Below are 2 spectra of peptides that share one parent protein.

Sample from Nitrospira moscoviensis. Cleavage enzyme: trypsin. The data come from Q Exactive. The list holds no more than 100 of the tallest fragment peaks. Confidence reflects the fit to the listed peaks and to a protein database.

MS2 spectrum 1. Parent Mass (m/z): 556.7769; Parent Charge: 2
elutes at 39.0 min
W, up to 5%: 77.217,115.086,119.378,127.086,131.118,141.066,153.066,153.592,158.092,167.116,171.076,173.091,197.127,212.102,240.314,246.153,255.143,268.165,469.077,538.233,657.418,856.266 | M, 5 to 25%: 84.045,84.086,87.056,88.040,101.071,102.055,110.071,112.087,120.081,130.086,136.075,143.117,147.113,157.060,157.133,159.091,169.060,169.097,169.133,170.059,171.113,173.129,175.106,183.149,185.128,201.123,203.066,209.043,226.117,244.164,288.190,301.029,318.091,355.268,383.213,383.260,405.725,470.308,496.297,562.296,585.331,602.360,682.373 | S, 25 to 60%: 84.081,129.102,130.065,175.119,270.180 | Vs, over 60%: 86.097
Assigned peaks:
175.12	y1 +R
246.15	y2 +A
383.21	y3 +H
496.30	y4 +L
682.37	y5 +W
203.07	b2 +SD
318.09	b3 +D
158.09	y1-NH3
86.10	imm(L/I)
88.04	imm(D)
110.07	imm(H)
112.09	imm(R-NH3)
159.09	imm(W)
Likeliest peptide: SDDLWLHAR
Reliability: 99%

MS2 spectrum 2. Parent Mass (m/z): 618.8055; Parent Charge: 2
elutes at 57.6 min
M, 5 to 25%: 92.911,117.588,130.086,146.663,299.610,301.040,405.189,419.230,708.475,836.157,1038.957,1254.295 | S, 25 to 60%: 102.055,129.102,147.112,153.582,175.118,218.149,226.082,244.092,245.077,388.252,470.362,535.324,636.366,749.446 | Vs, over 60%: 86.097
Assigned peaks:
147.11	y1 +K
218.15	y2 +A
388.25	y4 +GL
535.32	y5 +F
636.37	y6 +T
749.45	y7 +L
244.09	b2 +EN
129.10	y1-H2O
130.09	y1-NH3
226.08	b2-H2O
102.06	a1
245.08	internal DE
86.10	imm(L/I)
Likeliest peptide: ENDELTFGLAK
Reliability: 99%

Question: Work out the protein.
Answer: NFACT RNA-binding domain-containing protein (NITMOv2_3667, A0A0K2GGU2).

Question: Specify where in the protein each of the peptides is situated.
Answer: ENDELTFGLAK (370-380), SDDLWLHAR (381-389).

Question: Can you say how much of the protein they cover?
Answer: Sequence coverage: 20/478 residues, 4%.